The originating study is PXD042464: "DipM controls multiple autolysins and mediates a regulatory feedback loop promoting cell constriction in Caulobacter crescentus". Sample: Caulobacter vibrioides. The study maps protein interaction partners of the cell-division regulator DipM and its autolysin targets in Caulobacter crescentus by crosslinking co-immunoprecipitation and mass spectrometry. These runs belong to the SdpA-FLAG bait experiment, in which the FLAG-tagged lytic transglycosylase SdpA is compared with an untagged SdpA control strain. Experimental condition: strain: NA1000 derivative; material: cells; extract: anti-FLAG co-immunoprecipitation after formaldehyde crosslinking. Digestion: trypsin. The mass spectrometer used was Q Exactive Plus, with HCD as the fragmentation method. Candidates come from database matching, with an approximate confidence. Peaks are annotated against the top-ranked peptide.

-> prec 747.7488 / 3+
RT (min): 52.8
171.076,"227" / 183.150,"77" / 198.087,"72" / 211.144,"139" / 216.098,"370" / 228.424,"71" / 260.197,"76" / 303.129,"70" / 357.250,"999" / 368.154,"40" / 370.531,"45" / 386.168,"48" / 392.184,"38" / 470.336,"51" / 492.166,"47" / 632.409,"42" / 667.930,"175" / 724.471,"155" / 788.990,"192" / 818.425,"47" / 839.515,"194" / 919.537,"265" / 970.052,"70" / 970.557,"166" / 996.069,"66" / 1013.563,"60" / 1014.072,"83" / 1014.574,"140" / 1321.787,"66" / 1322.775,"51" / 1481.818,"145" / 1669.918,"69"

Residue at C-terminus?
Lysine, written K.

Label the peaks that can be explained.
[(183.15, "internal-IP-CO"), (198.09, "b3-H2O"), (211.14, "internal-IP"), (216.10, "b3"), (260.20, "y2"), (303.13, "b4"), (357.25, "y3"), (386.17, "b5-H2O"), (470.34, "y4"), (632.41, "y12²⁺"), (667.93, "y13²⁺"), (724.47, "y14²⁺"), (788.99, "y15²⁺"), (839.52, "y16²⁺"), (919.54, "y17²⁺"), (970.05, "y18²⁺"), (1013.56, "y19²⁺"), (1014.07, "y19²⁺+i"), (1014.57, "y19²⁺+2i")]

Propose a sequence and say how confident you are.
  SGASTC[Carbamidomethyl]TELAVAGRPSILIPLK (confidence 0.99)

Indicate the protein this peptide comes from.
UDP-N-acetylglucosamine--N-acetylmuramyl-(pentapeptide) pyrophosphoryl-undecaprenol N-acetylglucosamine transferase (murG, B8H091), residues 265 to 286.